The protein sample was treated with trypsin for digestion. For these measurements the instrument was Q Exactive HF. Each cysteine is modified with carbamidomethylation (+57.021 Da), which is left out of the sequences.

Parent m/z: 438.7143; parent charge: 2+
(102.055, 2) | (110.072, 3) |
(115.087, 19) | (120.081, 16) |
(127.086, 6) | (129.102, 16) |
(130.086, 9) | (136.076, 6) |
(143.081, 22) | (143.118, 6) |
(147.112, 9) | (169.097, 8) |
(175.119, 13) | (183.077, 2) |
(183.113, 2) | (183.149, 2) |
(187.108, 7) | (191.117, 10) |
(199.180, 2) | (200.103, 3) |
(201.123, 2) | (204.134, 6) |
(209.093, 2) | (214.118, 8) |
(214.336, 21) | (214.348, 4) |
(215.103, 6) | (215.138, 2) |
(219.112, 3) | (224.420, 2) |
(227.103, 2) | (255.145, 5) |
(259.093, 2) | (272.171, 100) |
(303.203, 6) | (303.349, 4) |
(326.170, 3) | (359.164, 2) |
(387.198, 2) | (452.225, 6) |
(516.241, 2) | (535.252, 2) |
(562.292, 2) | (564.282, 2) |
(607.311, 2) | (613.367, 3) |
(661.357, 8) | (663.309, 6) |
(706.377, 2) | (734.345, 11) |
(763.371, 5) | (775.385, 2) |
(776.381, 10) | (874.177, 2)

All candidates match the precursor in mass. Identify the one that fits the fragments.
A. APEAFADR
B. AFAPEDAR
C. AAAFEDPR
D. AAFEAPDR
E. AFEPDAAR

AAAFEDPR, labeled C. The matched b and y ions number 3 for A, 4 for B, 8 for C, 4 for D and 2 for E.

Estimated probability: 99%
Peaks accounted for: 102.06 imm. E; 115.09 a2; 120.08 imm. F; 143.08 b2; 175.12 y1; 191.12 int(AF-CO); 214.12 b3; 219.11 int(AF); 255.15 y2-NH3; 272.17 y2; 359.16 y6-NH3++; 387.20 y3; 516.24 y4; 663.31 y5; 734.35 y6